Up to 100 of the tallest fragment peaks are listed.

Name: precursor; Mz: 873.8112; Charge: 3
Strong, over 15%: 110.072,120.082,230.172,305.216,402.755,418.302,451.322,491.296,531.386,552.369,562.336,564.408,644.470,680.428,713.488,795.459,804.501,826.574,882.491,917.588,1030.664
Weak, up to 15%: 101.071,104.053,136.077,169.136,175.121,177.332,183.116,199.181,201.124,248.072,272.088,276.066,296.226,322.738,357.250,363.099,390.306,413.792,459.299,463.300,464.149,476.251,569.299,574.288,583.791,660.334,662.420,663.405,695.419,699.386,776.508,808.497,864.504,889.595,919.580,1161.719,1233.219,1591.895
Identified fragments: 451.32 y1 | 552.37 y2 | 680.43 y3 | 795.46 y4 | 882.49 y5 | 418.30 b1 | 531.39 b2 | 644.47 b3 | 804.50 b4 | 917.59 b5 | 1030.66 b6 | 1161.72 b7 | 662.42 y3-H2O | 663.41 y3-NH3 | 390.31 a1 | 776.51 a4 | 889.60 a5 | 201.12 int(LS) | 248.07 int(SC(+57.02)) | 276.07 int(C(+57.02)D) | 363.10 int(SC(+57.02)D) | 464.15 int(TSC(+57.02)D) | 101.07 imm. Q | 104.05 imm. M | 305.22 cleaved tag
Plausible peptides:
1. (+304.21)-LLLC(+57.02)LLMTSC(+57.02)DLSDQTK(+304.21) (0.99)
PTMs: a TMTpro tag on the N-terminus, carbamidomethylation on C4, carbamidomethylation on C10 and a TMTpro tag on K17; Molecular formula: C100[13C]14H197N23[15N]4O35S3; Theoretical neutral mass: 2618.3979 Da; Neutral mass: 2618.412 Da

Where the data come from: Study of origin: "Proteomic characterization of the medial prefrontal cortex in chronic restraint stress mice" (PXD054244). Source species: Mus musculus. Digestion was done with trypsin. Spectra were acquired on Orbitrap Fusion Lumos.